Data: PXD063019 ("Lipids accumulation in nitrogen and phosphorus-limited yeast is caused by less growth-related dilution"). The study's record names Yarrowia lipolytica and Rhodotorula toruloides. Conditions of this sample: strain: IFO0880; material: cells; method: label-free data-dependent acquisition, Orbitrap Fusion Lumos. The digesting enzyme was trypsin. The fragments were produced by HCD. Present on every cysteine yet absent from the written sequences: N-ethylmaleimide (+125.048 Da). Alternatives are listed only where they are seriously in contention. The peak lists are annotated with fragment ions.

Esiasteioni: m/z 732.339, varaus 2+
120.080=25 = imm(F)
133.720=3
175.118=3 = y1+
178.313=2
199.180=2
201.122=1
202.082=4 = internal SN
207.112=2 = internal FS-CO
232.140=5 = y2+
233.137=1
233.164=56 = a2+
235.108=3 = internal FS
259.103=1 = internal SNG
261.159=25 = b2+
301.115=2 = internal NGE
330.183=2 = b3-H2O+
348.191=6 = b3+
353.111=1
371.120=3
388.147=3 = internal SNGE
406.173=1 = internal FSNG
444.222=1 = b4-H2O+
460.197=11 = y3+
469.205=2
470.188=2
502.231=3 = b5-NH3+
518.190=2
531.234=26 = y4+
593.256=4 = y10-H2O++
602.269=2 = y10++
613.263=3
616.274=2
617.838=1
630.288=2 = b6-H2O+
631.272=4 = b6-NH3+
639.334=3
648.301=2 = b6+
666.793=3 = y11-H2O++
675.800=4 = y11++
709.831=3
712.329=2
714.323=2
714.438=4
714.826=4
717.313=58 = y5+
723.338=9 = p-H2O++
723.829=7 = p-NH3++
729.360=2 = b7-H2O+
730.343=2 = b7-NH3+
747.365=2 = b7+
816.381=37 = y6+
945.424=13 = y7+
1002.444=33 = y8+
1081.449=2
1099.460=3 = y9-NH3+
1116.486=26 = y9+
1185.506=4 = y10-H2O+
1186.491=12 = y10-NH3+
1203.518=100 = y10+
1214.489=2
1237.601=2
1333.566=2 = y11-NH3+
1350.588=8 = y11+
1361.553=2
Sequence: LFSNGEVWACGR (prob. 99%)
Mods: only the fixed ones; Formula: C65H94N18O19S; Calculated monoisotopic mass: 1462.6663 Da; Matched intensity: 91%; Observed mass: 1462.663 Da; Residues the ladder does not order: none